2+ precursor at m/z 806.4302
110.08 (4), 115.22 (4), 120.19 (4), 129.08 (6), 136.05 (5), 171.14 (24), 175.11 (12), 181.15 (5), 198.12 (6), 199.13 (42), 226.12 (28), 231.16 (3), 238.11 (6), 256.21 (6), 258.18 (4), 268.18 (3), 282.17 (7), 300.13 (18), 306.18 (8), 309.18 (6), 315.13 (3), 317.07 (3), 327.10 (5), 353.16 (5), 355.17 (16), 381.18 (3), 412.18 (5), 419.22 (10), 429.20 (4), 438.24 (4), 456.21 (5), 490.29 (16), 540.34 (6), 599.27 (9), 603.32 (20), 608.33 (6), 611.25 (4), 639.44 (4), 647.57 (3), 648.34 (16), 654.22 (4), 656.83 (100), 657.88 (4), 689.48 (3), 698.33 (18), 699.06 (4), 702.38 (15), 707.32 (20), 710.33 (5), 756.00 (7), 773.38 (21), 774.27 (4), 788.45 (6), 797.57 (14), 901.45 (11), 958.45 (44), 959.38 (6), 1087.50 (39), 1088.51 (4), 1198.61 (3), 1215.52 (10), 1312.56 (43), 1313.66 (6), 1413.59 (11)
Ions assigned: 175.11 -> y1 +R; 306.18 -> y2 +M; 419.22 -> y3 +L; 490.29 -> y4 +A; 603.32 -> y5 +L; 702.38 -> y6 +V; 773.38 -> y7 +A; 901.45 -> y8 +Q; 958.45 -> y9 +G; 1087.50 -> y10 +E; 1215.52 -> y11 +Q; 608.33 -> y11++; 1312.56 -> y12 +P; 656.83 -> y12++; 1413.59 -> y13 +T; 707.32 -> y13++; 756.00 -> y14++ +P; 199.13 -> b2 +TP; 300.13 -> b3 +T; 654.22 -> b6 +PQE; 1198.61 -> y11-NH3; 599.27 -> y11-H2O++; 698.33 -> y13-H2O++; 181.15 -> b2-H2O; 282.17 -> b3-H2O; 171.14 -> a2; 648.34 -> y12-H2O++ or y12-NH3++; 797.57 -> parent-H2O++; 774.27 -> y7 isotope; 959.38 -> y9 isotope; 1088.51 -> y10 isotope; 1313.66 -> y12 isotope
Best hit: TPTPQEGQAVLALMR (very high)
PTMs: none
Elemental formula: C69H118N20O22S
Mass error: +0.5 ppm
Intensity explained: 76%
Cleavages seen: 14 of 14
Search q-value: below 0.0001
Protein match: Uncharacterized protein (SPN3US_0098, G5DEJ1)
Organism: Salmonella phage
Order not fixed by the main ion series: none

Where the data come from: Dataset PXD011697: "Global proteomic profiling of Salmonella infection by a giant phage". Organism of origin: Salmonella phage SPN3US. Proteins were cut into peptides with trypsin. The experiment used Orbitrap Fusion Lumos as its mass spectrometer. Fragment tolerance: 0.5 m/z.